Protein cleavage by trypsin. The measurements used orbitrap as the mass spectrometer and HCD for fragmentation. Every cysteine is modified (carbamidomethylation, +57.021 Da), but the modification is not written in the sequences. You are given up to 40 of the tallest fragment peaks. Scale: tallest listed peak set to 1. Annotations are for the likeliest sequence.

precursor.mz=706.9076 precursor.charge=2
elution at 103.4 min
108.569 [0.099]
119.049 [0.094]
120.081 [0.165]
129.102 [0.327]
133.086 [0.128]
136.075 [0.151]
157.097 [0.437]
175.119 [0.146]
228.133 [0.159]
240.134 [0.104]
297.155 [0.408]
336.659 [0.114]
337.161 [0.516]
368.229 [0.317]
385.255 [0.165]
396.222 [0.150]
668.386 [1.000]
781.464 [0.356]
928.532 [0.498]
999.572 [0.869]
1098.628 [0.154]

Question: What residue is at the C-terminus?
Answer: R (arginine).

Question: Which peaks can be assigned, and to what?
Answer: y1 at 175.12, y3 at 385.26, y5 at 668.39, y6 at 781.46, y7 at 928.53, y8 at 999.57, b2 at 157.10, b3 at 228.13, y3-NH3 at 368.23, b4-H2O at 297.16, b5-H2O at 396.22, a2 at 129.10, imm F at 120.08

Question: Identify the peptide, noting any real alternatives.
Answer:
1. GVASVAFLPWPLR	99%

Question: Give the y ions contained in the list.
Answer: y1, y3, y5, y6, y7 and y8.